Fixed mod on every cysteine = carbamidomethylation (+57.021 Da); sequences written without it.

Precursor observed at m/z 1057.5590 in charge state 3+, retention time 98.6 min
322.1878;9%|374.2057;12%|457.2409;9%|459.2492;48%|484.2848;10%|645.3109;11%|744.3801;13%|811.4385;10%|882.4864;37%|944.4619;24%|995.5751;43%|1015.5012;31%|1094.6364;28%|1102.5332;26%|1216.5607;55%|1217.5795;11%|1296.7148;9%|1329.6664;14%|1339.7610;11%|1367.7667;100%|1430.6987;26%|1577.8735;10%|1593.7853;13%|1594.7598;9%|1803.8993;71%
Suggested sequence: RLVDAGAQAIVTTAPLYTLNSAAEVADHFR 0.99
Modifications: none
Theoretical neutral mass: 3169.6520 Da
Mass error: +1.0 ppm
Share of listed intensity explained: 94%
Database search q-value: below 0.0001
Measured neutral mass: 3169.655 Da
Peak labels: 322.1878 (y2+), 459.2492 (y3+), 645.3109 (y5+), 744.3801 (y6+), 944.4619 (y8+), 1015.5012 (y9+), 1102.5332 (y10+), 1216.5607 (y11+), 1329.6664 (y12+), 1430.6987 (y13+), 1593.7853 (y14+), 1803.8993 (y16+), 484.2848 (b4+), 811.4385 (b8+), 882.4864 (b9+), 995.5751 (b10+), 1094.6364 (b11+), 1296.7148 (b13+), 1367.7667 (b14+), 1577.8735 (b16+), 374.2057 (int(PLY))

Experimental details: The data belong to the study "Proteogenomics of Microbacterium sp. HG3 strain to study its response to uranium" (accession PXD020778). The sample was prepared from Microbacterium sp. Sample conditions: strain: HG3. The protease used was trypsin. For these measurements the instrument was Q Exactive HF.